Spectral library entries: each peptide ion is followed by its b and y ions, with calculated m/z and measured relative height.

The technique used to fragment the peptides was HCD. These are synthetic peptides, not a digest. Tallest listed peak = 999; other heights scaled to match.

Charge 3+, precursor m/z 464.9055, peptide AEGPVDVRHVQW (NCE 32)
201.087=999 b2,
205.097=390 y1,
258.108=110 b3,
333.156=310 y2,
412.730=160 y6 2+,
432.224=50 y3,
470.243=110 y7 2+,
519.778=100 y8 2+,
568.304=320 y9 2+,
569.283=130 y4,
596.815=929 y10 2+,
661.336=90 y11 2+,
725.384=350 y5,
824.453=589 y6,
939.480=979 y7,
1038.548=310 y8

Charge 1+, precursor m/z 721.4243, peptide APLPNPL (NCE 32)
169.097=130 b2,
229.155=999 y2,
282.181=100 b3,
343.198=70 y3,
440.250=579 y4,
493.277=170 b5,
553.334=80 y5

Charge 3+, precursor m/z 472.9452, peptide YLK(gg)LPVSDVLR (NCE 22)
175.119=20 y1,
277.155=110 b2,
288.203=60 y2,
295.169=80 y5 2+,
316.692=20 b4 2+,
365.218=130 b5 2+,
387.271=90 y3,
393.229=250 y7 2+,
414.753=110 b6 2+,
449.771=30 y8 2+,
458.269=40 b7 2+,
502.298=150 y4,
519.293=40 b3,
570.840=250 y9 2+,
589.330=999 y5,
627.382=50 y10 2+,
632.377=210 b4,
688.399=120 y6,
729.429=50 b5,
785.452=190 y7,
828.498=60 b6,
898.536=10 y8,
1030.557=10 b8

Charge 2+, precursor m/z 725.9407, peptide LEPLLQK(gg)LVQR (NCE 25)
175.119=30 y1,
243.134=50 b2,
303.178=30 y2,
340.187=10 b3,
402.246=30 y3,
453.271=20 b4,
499.809=10 y7 2+,
515.330=40 y4,
566.355=30 b5,
604.877=999 y9 2+,
669.399=30 y10 2+,
694.413=20 b6,
757.468=40 y5,
885.526=90 y6,
936.551=10 b7,
998.611=60 y7,
1049.635=20 b8,
1208.747=80 y9

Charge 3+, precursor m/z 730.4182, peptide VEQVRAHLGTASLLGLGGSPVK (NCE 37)
147.113=761 y1,
229.118=250 b2,
246.181=182 y2,
343.234=999 y3,
357.177=148 b3,
410.725=477 b7 2+,
430.266=193 y4,
467.267=307 b8 2+,
487.287=102 y5,
495.778=511 b9 2+,
544.309=568 y6,
546.301=295 b10 2+,
581.820=250 b11 2+,
612.346=114 b5,
625.336=397 b12 2+,
657.393=125 y7,
683.383=125 b6,
714.414=885 y8,
766.931=182 b15 2+,
820.442=818 b7,
827.499=454 y9,
990.548=136 b9,
1027.615=318 y11,
1098.652=114 y12,
1362.749=159 b13

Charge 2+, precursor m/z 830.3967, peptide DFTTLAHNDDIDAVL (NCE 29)
132.102=90 y1,
231.170=430 y2,
263.103=370 b2,
302.207=10 y3,
364.150=170 b3,
465.198=60 b4,
506.241=10 y9 2+,
565.741=240 b10 2+,
578.282=90 b5,
622.283=160 b11 2+,
649.319=60 b6,
679.797=599 b12 2+,
715.315=180 b13 2+,
786.378=100 b7,
900.421=80 b8,
1015.448=110 b9,
1130.475=599 b10,
1243.559=220 b11,
1358.586=500 b12,
1429.623=999 b13,
1528.691=40 b14

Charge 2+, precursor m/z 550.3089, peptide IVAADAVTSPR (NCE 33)
175.119=20 y1,
213.160=410 b2,
272.172=40 y2,
284.197=140 b3,
355.234=10 b4,
359.204=50 y3,
460.251=170 y4,
470.261=20 b5,
541.298=20 b6,
559.320=130 y5,
630.357=230 y6,
745.384=260 y7,
816.421=260 y8,
887.458=999 y9,
986.527=80 y10

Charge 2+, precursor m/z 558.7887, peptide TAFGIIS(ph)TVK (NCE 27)
147.113=280 y1,
173.092=999 b2,
246.181=30 y2,
320.160=160 b3,
347.229=80 y3,
370.701=60 y6 2+,
377.182=180 b4,
472.746=789 y8 2+,
490.266=70 b5,
508.265=40 y9 2+,
514.227=180 y4,
627.311=270 y5,
740.395=200 y6,
797.417=989 y7,
944.485=989 y8,
1015.522=60 y9

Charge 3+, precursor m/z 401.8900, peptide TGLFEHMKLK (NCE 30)
147.113=519 y1,
159.076=390 b2,
260.197=290 y2,
272.160=70 b3,
328.699=320 y5 2+,
388.292=240 y3,
393.221=140 y6 2+,
419.229=10 b4,
466.755=999 y7 2+,
519.332=370 y4,
523.297=370 y8 2+,
551.807=789 y9 2+,
656.391=569 y5,
785.434=430 y6,
932.502=350 y7

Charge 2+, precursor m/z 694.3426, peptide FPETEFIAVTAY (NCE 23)
182.081=999 y1,
253.118=542 y2,
354.166=339 y3,
864.414=203 b7,
935.451=457 b8,
1034.519=576 b9,
1135.567=135 b10,
1206.604=186 b11